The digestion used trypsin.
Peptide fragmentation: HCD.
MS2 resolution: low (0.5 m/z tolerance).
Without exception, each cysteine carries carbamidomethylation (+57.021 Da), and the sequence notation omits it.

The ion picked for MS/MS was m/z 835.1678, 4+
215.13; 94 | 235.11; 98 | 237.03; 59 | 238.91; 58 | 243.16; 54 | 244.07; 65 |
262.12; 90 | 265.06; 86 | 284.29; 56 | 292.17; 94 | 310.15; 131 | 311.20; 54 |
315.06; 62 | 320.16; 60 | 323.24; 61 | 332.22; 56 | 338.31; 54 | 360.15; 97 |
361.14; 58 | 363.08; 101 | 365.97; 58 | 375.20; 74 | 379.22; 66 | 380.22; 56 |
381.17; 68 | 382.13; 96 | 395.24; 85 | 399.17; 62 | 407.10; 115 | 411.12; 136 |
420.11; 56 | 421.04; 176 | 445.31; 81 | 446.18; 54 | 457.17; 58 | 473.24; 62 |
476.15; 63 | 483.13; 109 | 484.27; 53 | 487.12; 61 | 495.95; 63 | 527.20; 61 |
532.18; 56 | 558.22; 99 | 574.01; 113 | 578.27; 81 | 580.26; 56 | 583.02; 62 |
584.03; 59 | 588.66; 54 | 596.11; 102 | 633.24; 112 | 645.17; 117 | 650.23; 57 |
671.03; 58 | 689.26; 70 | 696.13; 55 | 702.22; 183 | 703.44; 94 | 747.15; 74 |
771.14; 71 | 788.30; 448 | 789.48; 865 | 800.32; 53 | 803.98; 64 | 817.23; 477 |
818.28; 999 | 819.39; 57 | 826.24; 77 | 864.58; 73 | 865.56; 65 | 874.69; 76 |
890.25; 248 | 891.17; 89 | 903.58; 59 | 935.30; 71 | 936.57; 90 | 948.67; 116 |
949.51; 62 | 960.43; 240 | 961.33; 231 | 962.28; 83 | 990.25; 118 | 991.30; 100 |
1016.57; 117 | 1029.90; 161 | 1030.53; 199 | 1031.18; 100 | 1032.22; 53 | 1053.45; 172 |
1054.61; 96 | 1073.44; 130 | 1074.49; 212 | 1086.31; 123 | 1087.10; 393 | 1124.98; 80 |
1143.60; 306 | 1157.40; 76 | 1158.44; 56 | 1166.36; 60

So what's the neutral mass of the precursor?
3336.642 Da, the result of (m/z minus 1.00728) times 4.

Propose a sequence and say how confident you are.
  RYSPENQDVSVSLDHPAYIIYTSGSTGRPK, probability 99%

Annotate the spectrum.
y2 244.07 | a2 292.17 | b2 320.16 | y3-18 382.13 | y8^2+ 395.24 | b3 407.10 | y4 457.17 | y5 558.22 | b5 633.24 | y6 645.17 | y7 702.22 | b6 747.15 | y8 789.48 | y9 890.25 | y9 M+1 891.17 | b17^2+ 948.67 | b8 990.25 | b18^2+ 1029.90 | y10 1053.45 | y10 M+1 1054.61 | b19^2+ 1086.31 | y21^2+ 1124.98